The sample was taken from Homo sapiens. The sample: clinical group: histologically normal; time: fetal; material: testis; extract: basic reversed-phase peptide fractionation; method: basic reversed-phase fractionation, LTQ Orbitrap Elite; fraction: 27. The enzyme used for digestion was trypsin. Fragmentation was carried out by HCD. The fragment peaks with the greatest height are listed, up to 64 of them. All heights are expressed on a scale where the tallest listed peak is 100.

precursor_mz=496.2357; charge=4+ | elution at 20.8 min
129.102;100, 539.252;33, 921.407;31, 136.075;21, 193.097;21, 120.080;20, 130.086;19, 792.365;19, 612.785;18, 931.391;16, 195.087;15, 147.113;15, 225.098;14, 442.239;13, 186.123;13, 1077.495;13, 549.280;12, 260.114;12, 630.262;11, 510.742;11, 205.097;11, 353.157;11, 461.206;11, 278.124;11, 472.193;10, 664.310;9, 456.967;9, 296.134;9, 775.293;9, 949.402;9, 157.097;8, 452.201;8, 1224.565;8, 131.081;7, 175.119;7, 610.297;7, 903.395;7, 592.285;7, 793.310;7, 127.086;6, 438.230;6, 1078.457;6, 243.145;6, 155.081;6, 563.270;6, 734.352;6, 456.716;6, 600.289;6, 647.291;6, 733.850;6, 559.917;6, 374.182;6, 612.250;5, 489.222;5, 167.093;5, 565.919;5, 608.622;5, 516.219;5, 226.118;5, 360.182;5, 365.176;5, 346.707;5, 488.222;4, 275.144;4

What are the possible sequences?
ASHGYGGKFGVEQDRMDK (secure)

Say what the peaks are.
y1 (147.113), y4 (549.280), y4²⁺ (275.144), y5 (664.310), y6 (792.365), y7 (921.407), y7²⁺ (461.206), y8²⁺ (510.742), y9 (1077.495), y9²⁺ (539.252), y10 (1224.565), y10²⁺ (612.785), y13²⁺ (733.850), y16³⁺ (608.622), y16⁴⁺ (456.716), b3 (296.134), b4 (353.157), b5 (516.219), b7 (630.262), y1-H2O (129.102), y1-NH3 (130.086), y7-H2O (903.395), y7-H2O²⁺ (452.201), b3-H2O (278.124), b7-H2O (612.250), a2 (131.081), a5 (488.222), internal GV (157.097), internal HG-CO (167.093), internal GK (186.123), internal HG (195.087), internal FG (205.097), internal SH (225.098), internal GGK (243.145), imm F (120.080), imm Y (136.075), y16⁴⁺+i (456.967), y13²⁺+i (734.352)